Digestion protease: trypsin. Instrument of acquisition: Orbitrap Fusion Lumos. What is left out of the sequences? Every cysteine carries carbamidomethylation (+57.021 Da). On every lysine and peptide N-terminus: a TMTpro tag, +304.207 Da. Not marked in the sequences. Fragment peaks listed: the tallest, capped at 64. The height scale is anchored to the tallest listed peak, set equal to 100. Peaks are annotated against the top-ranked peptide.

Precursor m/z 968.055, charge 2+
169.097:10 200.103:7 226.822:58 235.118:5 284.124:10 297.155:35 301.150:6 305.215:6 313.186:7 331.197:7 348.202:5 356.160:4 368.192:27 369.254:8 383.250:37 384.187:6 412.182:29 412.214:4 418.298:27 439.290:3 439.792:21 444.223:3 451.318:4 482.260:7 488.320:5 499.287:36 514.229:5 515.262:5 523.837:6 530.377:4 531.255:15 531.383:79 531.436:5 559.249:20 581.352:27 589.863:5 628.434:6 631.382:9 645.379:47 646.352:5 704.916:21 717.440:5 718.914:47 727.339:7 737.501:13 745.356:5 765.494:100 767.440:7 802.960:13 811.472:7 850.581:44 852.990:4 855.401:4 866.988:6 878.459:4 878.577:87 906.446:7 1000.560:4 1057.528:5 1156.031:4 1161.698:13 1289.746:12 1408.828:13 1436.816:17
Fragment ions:
y3	331.197
y5	499.287
y6	646.352
y10	1057.528
b1	418.298
b2	531.383
b3	628.434
b4	765.494
b5	878.577
b7^2	523.837
b8	1161.698
b8^2	581.352
b9	1289.746
b9^2	645.379
b10	1436.816
b10^2	718.914
b11^2	767.440
b12^2	802.960
b13^2	866.988
y3-H2O	313.186
y5-NH3	482.260
a4	737.501
a5	850.581
a10	1408.828
int. PA	169.097
int. AQ	200.103
int. PH	235.118
int. PAD	284.124
int. PAQ	297.155
int. LPH	348.202
int. PAQA	368.192
int. PADQ	412.182
int. QFPA	444.223
int. PADQF	559.249
intact tag	305.215
Match: LLPHIPADQFPAQAL (0.99)
Mods: only the fixed ones | Molecular formula: C85[13C]7H144N20[15N]2O23 | Calculated monoisotopic mass: 1934.0950 Da | Bond coverage: 12 of 14 | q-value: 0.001 | Precursor neutral mass: 1934.095 Da | Peptide ends: one end was not made by the enzyme